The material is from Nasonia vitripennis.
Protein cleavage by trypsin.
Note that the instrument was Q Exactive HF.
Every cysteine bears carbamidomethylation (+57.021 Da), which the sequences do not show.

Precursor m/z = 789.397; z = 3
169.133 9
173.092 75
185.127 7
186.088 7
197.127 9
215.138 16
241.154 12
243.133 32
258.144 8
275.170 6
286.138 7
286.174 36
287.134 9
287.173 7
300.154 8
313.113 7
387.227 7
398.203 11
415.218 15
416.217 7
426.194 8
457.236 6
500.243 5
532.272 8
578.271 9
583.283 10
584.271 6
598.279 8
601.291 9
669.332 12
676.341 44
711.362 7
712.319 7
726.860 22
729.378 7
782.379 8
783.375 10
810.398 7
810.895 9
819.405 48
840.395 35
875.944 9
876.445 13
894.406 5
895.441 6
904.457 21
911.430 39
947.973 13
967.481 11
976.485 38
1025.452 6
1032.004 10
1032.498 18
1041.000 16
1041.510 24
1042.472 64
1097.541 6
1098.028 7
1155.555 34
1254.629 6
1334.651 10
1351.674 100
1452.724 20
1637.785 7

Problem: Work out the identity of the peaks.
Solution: y2 +QK at 275.170 | y4 +EQ at 532.272 | y5 +H at 669.332 | y6 +N at 783.375 | y7 +G at 840.395 | y8 +A at 911.430 | y9 +M at 1042.472 | y10 +I at 1155.555 | y11 +V at 1254.629 | y12 +P at 1351.674 | y12^2 at 676.341 | y13 +T at 1452.724 | y13^2 at 726.860 | y15 +GQ at 1637.785 | y15^2 at 819.405 | y16^2 +L at 875.944 | y17^2 +G at 904.457 | y18^2 +S at 947.973 | y19^2 +G at 976.485 | y20^2 +E at 1041.000 | y21^2 +L at 1097.541 | b2 +TA at 173.092 | b3 +L at 286.174 | b4 +E at 415.218 | b8 at 729.378 | y2-17 at 258.144 | y8-17 at 894.406 | y9-17 at 1025.452 | y12-17 at 1334.651 | y14-17^2 at 782.379 | y15-18^2 at 810.398 | y15-17^2 at 810.895 | y17-18^2 at 895.441 | y19-18^2 at 967.481 | y20-18^2 at 1032.004 | y20-17^2 at 1032.498 | b7-18 at 598.279 | b8-18 at 711.362 | int(PV-28) at 169.133 | int(AL) at 185.127 | int(GQ) at 186.088 | int(PV) at 197.127 | int(LE-28) at 215.138 | int(LE) at 243.133 | int(GQT) at 287.134 | int(LEG) at 300.154 | y16^2 isotope at 876.445 | y20^2 isotope at 1041.510

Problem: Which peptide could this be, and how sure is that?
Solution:
1) TALEGSGLGQTPVIMAGNHEQQK	high

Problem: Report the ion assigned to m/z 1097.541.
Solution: m/z 1097.541 is assigned as y21^2, that is, the last 21 residues (LEGSGLGQTPVIMAGNHEQQK), charge 2+.